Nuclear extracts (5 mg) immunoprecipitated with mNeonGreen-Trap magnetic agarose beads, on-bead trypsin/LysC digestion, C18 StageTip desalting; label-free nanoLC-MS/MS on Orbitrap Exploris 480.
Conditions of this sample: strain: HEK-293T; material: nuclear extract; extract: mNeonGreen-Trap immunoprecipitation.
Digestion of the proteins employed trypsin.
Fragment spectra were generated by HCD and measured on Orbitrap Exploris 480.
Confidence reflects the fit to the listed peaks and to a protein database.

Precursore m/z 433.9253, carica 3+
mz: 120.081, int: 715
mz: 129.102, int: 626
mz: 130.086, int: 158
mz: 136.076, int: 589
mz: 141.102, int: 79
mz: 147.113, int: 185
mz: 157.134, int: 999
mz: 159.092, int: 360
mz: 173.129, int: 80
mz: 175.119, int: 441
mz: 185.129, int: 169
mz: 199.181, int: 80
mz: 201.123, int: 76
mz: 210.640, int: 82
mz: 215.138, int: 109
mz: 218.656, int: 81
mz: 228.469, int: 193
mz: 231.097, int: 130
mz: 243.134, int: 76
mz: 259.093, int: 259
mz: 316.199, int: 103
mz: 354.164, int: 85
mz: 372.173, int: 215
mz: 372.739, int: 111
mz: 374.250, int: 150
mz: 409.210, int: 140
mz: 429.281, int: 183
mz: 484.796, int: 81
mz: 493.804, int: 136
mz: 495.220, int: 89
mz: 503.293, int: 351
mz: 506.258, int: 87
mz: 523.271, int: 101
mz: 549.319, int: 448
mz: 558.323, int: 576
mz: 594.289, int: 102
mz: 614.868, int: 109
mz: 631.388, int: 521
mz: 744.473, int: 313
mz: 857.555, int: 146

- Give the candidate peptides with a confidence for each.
  AIEELLKEAKR, 0.99

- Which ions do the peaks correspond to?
  157.134 is a2, 175.119 is y1, 185.129 is b2, 215.138 is int. IE-CO, 231.097 is int. EE-CO, 243.134 is int. IE, 259.093 is int. EE, 316.199 is y5^2, 354.164 is int. IEE-H2O, 372.173 is int. IEE, 372.739 is y6^2, 374.250 is y3, 429.281 is y7^2, 484.796 is y8-H2O^2, 493.804 is y8^2, 503.293 is y4, 549.319 is y9-H2O^2, 558.323 is y9^2, 614.868 is y10^2, 631.388 is y5, 744.473 is y6, 857.555 is y7

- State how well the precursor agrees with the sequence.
  Expected m/z 433.9259; deviation -1.3 ppm.